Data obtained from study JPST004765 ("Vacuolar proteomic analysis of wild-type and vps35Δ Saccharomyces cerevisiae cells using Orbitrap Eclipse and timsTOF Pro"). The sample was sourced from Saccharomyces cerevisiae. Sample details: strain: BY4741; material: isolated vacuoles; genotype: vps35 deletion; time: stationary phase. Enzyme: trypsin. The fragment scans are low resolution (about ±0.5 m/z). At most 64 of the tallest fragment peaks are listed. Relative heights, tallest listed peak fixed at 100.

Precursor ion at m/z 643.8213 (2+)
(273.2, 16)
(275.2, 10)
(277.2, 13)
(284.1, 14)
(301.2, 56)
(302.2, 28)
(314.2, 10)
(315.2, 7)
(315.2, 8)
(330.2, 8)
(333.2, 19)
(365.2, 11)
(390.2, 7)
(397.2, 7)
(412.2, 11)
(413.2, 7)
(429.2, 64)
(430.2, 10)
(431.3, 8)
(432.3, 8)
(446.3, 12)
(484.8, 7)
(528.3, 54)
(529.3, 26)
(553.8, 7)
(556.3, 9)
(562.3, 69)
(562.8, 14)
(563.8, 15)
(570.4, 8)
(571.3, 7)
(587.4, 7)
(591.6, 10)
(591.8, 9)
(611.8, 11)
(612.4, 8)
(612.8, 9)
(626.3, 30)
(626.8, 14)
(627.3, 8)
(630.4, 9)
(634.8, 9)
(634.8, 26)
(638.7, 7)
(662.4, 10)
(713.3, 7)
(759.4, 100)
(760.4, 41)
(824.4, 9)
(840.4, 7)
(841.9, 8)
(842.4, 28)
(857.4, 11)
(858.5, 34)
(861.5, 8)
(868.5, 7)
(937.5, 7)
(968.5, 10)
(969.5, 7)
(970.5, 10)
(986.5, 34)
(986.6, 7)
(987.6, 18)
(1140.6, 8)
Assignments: 273.2 = a2, 301.2 = b2, 333.2 = y3, 412.2 = b3-NH3, 429.2 = b3, 430.2 = b3 13C, 446.3 = y4, 484.8 = y9-H2O(2+), 528.3 = b4, 529.3 = b4 13C, 562.3 = y10(2+), 634.8 = p-H2O(2+), 662.4 = y6, 759.4 = y7, 760.4 = y7 13C, 824.4 = b7-NH3, 840.4 = y8-H2O, 858.5 = y8, 937.5 = b8-NH3, 968.5 = y9-H2O, 986.5 = y9, 1140.6 = b10
Peptide call: YHQVPSEIEGK
Estimated confidence: confident, 99%
Modified residues: none
Formula: C57H87N15O19
Share of listed intensity explained: 58%
Specificity: one end was not made by the enzyme
Order not fixed by the main ion series: S6-E7, E9-G10